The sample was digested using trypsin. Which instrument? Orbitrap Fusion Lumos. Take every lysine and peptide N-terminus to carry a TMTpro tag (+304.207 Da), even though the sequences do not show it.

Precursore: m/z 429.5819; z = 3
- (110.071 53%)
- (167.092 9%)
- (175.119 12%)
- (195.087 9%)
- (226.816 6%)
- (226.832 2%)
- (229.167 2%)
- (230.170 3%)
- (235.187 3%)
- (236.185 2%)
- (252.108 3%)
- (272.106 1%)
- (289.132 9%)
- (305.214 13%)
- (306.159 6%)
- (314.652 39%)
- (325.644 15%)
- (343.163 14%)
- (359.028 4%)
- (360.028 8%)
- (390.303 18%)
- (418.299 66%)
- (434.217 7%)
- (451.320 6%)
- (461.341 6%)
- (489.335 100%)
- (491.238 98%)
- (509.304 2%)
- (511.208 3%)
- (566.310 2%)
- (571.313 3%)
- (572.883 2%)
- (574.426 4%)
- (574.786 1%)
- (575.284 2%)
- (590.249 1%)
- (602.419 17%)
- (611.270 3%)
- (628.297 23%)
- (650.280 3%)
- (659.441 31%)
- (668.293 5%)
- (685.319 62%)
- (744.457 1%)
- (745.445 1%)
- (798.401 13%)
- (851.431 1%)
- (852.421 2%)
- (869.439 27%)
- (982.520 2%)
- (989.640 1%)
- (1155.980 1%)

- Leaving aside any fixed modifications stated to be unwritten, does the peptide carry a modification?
  No, none to report.

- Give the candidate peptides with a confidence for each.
  - IAIGHGQMR: 99%

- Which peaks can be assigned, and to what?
  489.335: b2+
491.238: y4+
418.299: b1+
685.319: y6+
110.071: H immonium
314.652: y5++
659.441: b4+
869.439: y8+
628.297: y5+
390.303: a1+
602.419: b3+
343.163: y6++
305.214: whole tag
798.401: y7+
175.119: y1+
195.087: internal-GH
289.132: y2-NH3+
167.092: internal-GH-CO
434.217: y3+
306.159: y2+
461.341: a2+
668.293: y6-NH3+
574.426: a3+
611.270: y5-NH3+
252.108: internal-GHG
852.421: y8-NH3+

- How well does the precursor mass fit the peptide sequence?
  We calculate m/z 429.5823, so the error is -0.8 ppm.

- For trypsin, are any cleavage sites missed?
  Missed cleavages: none.